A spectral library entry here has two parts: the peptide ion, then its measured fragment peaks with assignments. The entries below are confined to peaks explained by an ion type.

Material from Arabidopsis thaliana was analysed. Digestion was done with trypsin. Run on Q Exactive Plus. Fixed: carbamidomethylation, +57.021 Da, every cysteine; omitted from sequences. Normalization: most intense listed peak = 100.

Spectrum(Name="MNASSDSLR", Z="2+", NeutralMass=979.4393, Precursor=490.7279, mz_array=np.array([86.097,87.056,88.040,104.053,158.092,175.119,229.064,246.091,375.234,473.236,577.297,664.328,735.366,849.408]), intensity_array=np.array([38,9,8,100,7,34,13,32,20,7,27,43,47,29]), annotation=["immonium L/I","immonium N","immonium D","immonium M","y_1-NH3","y_1","b_2-NH3","b_2","y_3","y_4-NH3","y_5","y_6","y_7","y_8"])
Confidence in the match: very strong, 99%

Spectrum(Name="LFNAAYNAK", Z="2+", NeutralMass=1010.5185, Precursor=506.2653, mz_array=np.array([84.081,86.097,87.056,120.081,129.102,130.086,136.076,147.113,186.088,218.150,233.165,257.123,261.160,315.167,332.193,349.150,495.256,566.292,637.331,734.351,751.374]), intensity_array=np.array([21,100,7,63,44,8,25,15,8,6,41,6,12,5,8,4,13,9,11,4,29]), annotation=["immonium K-NH3","immonium L/I","immonium N","immonium F","y_1-H2O","y_1-NH3","immonium Y","y_1","internal NA","y_2","a_2","internal NAA","b_2","y_3-NH3","y_3","internal AYN","y_4","y_5","y_6","y_7-NH3","y_7"])
Confidence in the match: very strong, 99%

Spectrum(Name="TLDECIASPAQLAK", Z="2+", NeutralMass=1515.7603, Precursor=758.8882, mz_array=np.array([129.103,130.087,133.043,147.112,187.144,215.139,218.149,297.155,330.167,331.234,405.107,481.276,518.192,627.380,714.423,749.885,785.451,898.544,1041.531,1058.569,1187.596,1302.625]), intensity_array=np.array([56,17,34,40,100,46,14,12,42,13,26,12,12,63,55,13,100,40,13,39,12,45]), annotation=["y_1-H2O","y_1-NH3","immonium C(cam)","y_1","a_2","b_2","y_2","internal PAQ","b_3","y_3","internal DEC","internal PAQLA","internal LDEC","y_6","y_7","parent-H2O^2","y_8","y_9","y_10-NH3","y_10","y_11","y_12"])
Confidence in the match: very strong, 99%